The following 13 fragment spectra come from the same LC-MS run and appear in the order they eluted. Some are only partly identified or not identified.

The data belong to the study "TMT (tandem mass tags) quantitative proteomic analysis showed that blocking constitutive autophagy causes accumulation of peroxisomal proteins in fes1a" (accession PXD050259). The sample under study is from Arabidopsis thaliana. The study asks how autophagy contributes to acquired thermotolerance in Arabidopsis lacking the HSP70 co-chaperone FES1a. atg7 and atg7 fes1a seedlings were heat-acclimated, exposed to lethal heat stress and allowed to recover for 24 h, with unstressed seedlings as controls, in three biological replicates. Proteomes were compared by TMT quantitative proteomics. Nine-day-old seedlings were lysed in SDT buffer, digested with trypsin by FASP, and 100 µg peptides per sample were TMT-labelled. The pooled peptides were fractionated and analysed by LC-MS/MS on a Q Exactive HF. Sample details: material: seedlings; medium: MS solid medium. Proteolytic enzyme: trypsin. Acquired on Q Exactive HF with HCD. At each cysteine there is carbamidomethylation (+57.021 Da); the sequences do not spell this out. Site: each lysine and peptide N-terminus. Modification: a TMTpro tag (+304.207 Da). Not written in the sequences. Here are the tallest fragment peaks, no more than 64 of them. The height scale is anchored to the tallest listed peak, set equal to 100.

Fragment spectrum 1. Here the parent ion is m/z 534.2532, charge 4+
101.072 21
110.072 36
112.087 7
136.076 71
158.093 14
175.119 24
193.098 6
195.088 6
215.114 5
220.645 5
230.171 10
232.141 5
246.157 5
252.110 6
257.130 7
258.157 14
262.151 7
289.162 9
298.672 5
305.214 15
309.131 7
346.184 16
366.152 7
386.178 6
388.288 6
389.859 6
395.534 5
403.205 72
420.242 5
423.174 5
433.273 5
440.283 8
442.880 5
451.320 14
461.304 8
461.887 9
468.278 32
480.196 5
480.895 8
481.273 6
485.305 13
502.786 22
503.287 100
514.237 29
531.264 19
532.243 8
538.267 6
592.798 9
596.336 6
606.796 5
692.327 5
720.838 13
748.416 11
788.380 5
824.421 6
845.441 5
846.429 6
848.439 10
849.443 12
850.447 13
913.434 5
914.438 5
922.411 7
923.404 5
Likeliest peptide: YQGGGGHGGHGGGGYQGGGGR (0.99)
Molecular formula: C82[13C]7H129N31[15N]2O29; Measured neutral mass: 2132.984 Da
What each peak is:
101.072  immonium Q
110.072  immonium H
112.087  immonium R-NH3
136.076  immonium Y
158.093  y1-NH3+
175.119  y1+
195.088  internal-GH
215.114  y2-NH3+
232.141  y2+
252.110  internal-GGH
289.162  y3+
305.214  cleaved tag
309.131  internal-GGGH
346.184  y4+
386.178  y5-NH3+
403.205  y5+
440.283  a1+
442.880  b12+++
461.887  b13+++
468.278  b1+
480.895  b14+++
514.237  y6-NH3+
531.264  y6+
538.267  b9++
596.336  b2+
606.796  b10++
692.327  b13++
720.838  b14++
824.421  b6+
922.411  y11+

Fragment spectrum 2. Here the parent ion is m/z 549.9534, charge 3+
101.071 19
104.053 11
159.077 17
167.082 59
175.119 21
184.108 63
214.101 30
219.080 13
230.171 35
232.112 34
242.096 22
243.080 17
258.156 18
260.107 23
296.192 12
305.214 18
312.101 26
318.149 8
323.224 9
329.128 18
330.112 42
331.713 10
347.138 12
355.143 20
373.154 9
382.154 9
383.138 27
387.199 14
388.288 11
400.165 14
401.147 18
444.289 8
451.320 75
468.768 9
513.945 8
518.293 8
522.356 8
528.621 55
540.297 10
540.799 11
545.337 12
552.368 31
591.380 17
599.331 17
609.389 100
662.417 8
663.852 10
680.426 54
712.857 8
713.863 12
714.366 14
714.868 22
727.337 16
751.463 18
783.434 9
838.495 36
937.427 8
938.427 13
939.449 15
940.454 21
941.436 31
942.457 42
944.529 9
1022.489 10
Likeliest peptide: RTPPTPQDEM[Oxidation]R (0.90)
Molecular formula: C62[13C]7H115N19[15N]2O23S; Measured neutral mass: 1646.838 Da
What each peak is:
101.071  immonium Q
104.053  immonium M
175.119  y1+
258.156  y2-CH4SO+
305.214  cleaved tag
387.199  y3-CH4SO+
528.621  p-CH4SO+++
545.337  b2-NH3+
599.331  b8++
663.852  b9++
727.337  y6-CH4SO+
1022.489  y9-CH4SO+

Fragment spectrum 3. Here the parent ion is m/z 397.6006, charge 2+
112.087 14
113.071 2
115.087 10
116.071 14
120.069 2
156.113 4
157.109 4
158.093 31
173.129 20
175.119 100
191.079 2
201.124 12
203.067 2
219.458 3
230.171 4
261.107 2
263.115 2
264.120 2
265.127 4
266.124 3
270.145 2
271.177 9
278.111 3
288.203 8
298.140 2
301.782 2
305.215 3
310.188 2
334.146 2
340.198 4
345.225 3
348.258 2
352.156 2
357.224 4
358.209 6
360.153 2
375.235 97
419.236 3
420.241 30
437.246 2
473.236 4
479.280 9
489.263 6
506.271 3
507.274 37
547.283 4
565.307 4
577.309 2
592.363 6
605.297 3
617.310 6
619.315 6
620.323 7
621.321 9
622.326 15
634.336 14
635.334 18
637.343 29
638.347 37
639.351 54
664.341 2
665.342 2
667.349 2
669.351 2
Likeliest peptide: unassigned
Measured neutral mass: 793.187 Da

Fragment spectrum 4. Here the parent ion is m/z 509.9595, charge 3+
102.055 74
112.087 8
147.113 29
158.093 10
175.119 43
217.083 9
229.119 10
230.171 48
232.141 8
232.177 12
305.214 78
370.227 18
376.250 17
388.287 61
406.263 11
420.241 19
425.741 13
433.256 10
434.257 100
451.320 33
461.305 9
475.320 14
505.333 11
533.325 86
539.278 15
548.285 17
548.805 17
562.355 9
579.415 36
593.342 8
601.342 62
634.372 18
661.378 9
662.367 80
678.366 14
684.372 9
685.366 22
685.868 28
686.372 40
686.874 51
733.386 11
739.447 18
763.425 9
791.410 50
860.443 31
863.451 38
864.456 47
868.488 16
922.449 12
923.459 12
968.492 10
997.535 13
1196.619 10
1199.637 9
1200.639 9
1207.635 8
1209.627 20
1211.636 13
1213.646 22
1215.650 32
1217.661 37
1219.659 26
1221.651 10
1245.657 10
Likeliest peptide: AVSERDDK (0.45)
Measured neutral mass: 1526.857 Da
What each peak is:
102.055  immonium E
112.087  immonium R-NH3
305.214  cleaved tag
376.250  b1+
451.320  y1+
475.320  b2+
539.278  b7++
562.355  b3+

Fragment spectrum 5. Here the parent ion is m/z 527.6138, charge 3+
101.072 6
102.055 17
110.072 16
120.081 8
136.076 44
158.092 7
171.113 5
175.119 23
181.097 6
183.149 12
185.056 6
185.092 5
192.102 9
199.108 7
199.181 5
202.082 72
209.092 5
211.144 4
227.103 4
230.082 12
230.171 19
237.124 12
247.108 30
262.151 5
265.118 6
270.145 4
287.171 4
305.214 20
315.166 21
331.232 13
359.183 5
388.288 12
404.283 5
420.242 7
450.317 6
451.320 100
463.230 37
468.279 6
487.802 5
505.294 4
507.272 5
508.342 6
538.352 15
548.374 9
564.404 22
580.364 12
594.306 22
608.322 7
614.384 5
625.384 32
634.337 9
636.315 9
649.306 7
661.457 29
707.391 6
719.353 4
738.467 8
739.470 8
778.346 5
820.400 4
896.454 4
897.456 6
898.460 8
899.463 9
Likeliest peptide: DSETTYEK (0.65)
Measured neutral mass: 1579.820 Da
What each peak is:
102.055  immonium E
136.076  immonium Y
305.214  cleaved tag
420.242  b1+
451.320  y1+
507.272  b2+
580.364  y2+
608.322  a3+
636.315  b3+
719.353  b4-H2O+
820.400  b5-H2O+

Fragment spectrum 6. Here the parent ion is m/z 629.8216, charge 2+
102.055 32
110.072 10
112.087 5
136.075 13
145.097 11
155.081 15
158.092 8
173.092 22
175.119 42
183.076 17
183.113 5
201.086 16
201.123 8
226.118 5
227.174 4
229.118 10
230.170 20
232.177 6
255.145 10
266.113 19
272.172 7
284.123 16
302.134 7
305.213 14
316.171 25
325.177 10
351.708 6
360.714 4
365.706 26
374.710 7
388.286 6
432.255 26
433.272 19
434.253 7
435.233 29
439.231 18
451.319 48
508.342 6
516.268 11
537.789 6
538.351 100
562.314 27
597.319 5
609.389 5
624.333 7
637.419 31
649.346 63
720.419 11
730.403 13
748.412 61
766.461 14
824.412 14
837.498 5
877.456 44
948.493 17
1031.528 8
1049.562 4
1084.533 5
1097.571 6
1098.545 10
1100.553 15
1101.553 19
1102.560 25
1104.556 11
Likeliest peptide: FEQDYPR (0.40)
Measured neutral mass: 1257.629 Da
What each peak is:
102.055  immonium E
112.087  immonium R-NH3
136.075  immonium Y
158.092  y1-NH3+
175.119  y1+
255.145  y2-NH3+
272.172  y2+
305.213  cleaved tag
435.233  y3+
824.412  b4+
1084.533  b6+
Probably mixed in: QESVEATAEVSK [z=3] - y1+ 451.319, y2+ 538.351, b2+ 562.314, y3+ 637.419, b3+ 649.346, b4+ 748.412, y4+ 766.461, y5+ 837.498, b5+ 877.456, b6+ 948.493

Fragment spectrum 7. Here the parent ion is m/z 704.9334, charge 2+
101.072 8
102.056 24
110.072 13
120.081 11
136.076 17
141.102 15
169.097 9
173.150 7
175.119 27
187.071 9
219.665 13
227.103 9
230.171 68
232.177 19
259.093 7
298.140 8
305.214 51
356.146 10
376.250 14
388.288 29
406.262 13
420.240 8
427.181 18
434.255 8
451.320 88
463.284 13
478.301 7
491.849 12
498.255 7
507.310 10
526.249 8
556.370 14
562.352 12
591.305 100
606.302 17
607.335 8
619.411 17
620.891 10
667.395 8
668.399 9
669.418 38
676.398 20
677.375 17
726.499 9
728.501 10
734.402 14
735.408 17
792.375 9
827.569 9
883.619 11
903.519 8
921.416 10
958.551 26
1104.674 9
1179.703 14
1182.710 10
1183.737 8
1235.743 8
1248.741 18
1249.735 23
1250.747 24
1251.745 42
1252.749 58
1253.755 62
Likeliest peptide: not identified
Measured neutral mass: 1407.852 Da

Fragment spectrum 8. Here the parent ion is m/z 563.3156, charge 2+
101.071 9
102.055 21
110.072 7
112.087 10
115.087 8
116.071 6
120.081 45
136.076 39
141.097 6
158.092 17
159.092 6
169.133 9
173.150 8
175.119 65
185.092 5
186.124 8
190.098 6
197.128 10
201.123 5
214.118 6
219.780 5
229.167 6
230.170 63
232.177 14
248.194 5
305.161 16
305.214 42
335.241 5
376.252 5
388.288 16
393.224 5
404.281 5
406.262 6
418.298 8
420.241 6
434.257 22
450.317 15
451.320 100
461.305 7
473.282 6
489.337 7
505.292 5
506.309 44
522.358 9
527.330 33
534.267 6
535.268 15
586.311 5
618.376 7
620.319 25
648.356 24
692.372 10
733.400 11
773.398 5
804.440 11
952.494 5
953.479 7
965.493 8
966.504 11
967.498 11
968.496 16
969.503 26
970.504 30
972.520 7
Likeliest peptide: EADLAFR (0.80)
Measured neutral mass: 1124.617 Da
What each peak is:
102.055  immonium E
112.087  immonium R-NH3
120.081  immonium F
158.092  y1-NH3+
175.119  y1+
305.161  y2-NH3+
305.214  cleaved tag
393.224  y3+
406.262  a1+
434.257  b1+
505.292  b2+
506.309  y4+
620.319  b3+
692.372  y6+
733.400  b4+
804.440  b5+

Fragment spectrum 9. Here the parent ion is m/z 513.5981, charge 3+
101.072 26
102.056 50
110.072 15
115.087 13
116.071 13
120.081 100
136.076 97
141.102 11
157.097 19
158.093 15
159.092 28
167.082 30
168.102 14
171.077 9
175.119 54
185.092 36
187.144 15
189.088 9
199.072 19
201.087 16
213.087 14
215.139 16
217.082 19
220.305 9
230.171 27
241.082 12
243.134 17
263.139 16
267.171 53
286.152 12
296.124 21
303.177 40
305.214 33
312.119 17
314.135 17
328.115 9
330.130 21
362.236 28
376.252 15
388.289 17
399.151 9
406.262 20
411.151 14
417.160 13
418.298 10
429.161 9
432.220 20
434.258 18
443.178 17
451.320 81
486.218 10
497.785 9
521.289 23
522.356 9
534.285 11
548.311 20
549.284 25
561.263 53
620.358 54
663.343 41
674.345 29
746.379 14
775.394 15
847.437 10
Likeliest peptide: GWDTTIEEQR (0.99)
Molecular formula: C60[13C]7H104N16[15N]2O23; Measured neutral mass: 1537.772 Da
What each peak is:
101.072  immonium Q
102.056  immonium E
158.093  y1-NH3+
159.092  immonium W
175.119  y1+
286.152  y2-NH3+
303.177  y2+
305.214  cleaved tag
362.236  b1+
432.220  y3+
548.311  b2+
561.263  y4+
663.343  b3+
674.345  y5+
746.379  b4-H2O+
775.394  y6+

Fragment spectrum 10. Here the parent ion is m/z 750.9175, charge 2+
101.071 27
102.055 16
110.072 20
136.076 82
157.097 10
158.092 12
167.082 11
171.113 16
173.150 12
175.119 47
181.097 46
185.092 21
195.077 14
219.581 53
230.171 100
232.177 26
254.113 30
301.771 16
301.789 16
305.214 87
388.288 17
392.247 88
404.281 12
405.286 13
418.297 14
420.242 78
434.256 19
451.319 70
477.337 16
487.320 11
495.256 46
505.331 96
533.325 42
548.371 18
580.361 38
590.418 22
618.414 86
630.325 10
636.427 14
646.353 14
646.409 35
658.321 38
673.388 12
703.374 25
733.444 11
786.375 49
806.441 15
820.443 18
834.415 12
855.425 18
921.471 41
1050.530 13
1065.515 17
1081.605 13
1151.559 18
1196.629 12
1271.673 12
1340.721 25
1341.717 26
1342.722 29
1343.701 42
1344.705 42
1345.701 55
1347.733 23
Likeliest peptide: DILCDEK (0.80)
Measured neutral mass: 1499.820 Da
What each peak is:
102.055  immonium E
305.214  cleaved tag
392.247  a1+
420.242  b1+
451.319  y1+
505.331  a2+
533.325  b2+
580.361  y2+
618.414  a3+
646.409  b3+
806.441  b4+
855.425  y4+
921.471  b5+
1081.605  y6+

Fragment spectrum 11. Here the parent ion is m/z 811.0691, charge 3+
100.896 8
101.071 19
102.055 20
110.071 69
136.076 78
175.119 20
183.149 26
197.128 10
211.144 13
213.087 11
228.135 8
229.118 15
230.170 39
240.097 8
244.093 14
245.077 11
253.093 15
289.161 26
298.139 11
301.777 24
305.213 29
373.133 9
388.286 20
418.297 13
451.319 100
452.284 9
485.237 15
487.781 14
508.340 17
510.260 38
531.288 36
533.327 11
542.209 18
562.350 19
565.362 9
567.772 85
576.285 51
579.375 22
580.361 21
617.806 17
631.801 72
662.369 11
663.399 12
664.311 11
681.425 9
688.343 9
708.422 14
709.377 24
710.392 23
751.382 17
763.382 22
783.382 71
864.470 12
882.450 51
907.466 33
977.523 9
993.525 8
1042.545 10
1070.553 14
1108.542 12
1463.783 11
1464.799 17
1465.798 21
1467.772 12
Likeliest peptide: LDESTGYIDYDQM[Oxidation]EK (0.98)
Molecular formula: C93[13C]14H165N19[15N]4O38S; Measured neutral mass: 2430.185 Da
What each peak is:
101.071  immonium Q
102.055  immonium E
136.076  immonium Y
305.213  cleaved tag
418.297  b1+
451.319  y1+
533.327  b2+
562.350  y2-H2O+
580.361  y2+
662.369  b3+
663.399  y3-CH4SO+
709.377  y3-H2O+
907.466  b6+

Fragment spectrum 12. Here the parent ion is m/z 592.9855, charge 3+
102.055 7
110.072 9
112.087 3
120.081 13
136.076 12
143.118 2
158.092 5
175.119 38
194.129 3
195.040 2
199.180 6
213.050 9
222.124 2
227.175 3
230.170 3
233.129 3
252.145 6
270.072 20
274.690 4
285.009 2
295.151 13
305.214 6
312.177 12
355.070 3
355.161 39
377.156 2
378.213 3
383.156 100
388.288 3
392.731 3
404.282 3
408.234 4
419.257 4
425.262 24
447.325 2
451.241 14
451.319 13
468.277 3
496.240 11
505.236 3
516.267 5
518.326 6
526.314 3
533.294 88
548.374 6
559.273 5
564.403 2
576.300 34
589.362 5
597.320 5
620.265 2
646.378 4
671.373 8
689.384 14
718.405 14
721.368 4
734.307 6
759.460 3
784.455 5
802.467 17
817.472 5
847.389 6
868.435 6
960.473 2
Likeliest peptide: NVAEVIINDNSER (0.90)
Molecular formula: C68[13C]7H126N20[15N]2O27; Measured neutral mass: 1775.935 Da
What each peak is:
102.055  immonium E
112.087  immonium R-NH3
158.092  y1-NH3+
175.119  y1+
305.214  cleaved tag
419.257  b1+
505.236  y4+
518.326  b2+
589.362  b3+
620.265  y5+
718.405  b4+
734.307  y6+
817.472  b5+
847.389  y7+
960.473  y8+

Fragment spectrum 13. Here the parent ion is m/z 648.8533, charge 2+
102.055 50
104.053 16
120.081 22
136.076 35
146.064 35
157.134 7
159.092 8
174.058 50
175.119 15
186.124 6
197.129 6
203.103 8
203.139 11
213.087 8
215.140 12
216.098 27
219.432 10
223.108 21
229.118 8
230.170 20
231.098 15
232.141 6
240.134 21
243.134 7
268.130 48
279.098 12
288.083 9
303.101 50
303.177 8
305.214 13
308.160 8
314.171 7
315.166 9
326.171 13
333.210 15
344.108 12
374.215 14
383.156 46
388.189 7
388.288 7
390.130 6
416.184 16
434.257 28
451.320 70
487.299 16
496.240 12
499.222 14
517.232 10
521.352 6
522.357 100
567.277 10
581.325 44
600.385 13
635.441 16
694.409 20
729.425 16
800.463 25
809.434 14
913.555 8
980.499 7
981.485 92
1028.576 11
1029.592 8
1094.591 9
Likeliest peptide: no reliable match
Measured neutral mass: 1295.692 Da